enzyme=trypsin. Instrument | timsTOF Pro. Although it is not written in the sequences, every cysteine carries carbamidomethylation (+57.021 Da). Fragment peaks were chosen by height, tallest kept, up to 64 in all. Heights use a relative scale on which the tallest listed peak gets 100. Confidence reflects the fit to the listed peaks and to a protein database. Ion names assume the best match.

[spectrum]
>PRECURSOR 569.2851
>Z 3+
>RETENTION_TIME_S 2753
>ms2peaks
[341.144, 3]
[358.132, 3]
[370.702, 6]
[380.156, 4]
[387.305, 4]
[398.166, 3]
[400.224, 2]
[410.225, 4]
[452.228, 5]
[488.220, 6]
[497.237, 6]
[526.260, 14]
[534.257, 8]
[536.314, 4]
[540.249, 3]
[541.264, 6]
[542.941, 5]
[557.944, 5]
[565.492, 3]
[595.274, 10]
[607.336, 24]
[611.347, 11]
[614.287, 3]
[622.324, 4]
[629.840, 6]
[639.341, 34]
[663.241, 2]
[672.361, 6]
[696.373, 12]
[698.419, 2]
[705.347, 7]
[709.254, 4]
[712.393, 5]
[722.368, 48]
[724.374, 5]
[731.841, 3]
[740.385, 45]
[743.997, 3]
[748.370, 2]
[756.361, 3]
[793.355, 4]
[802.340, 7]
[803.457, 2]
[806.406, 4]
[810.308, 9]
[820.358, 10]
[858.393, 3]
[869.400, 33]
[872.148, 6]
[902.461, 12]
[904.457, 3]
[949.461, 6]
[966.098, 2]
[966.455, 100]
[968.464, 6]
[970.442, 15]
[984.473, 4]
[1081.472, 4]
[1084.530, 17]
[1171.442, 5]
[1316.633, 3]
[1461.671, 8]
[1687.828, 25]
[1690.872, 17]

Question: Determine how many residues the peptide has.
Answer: Residues: 15.

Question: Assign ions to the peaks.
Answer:
| m/z | ion |
|---|---|
| 536.314 | y4 |
| 607.336 | y5 |
| 722.368 | y6 |
| 869.400 | y7 |
| 966.455 | y8 |
| 534.257 | y9^2+ |
| 526.260 | b5 |
| 639.341 | b6 |
| 740.385 | b7 |
| 370.702 | b7^2+ |
| 984.473 | b9 |
| 705.347 | y6-NH3 |
| 902.461 | y8-CH4SO |
| 731.841 | y13-H2O^2+ |
| 622.324 | b6-NH3 |
| 410.225 | b8-H2O^2+ |
| 1081.472 | b10-H2O |
| 611.347 | a6 |
| 712.393 | a7 |
| 398.166 | int. PGQD |

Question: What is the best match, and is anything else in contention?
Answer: KPGQDLTPM(+15.99)DAEFLK
Confidence: 99%

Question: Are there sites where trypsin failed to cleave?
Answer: Missed cleavages: none.

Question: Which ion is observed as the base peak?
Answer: m/z 966.455 is assigned as y8, that is, the last 8 residues (PMDAEFLK), charge 1+.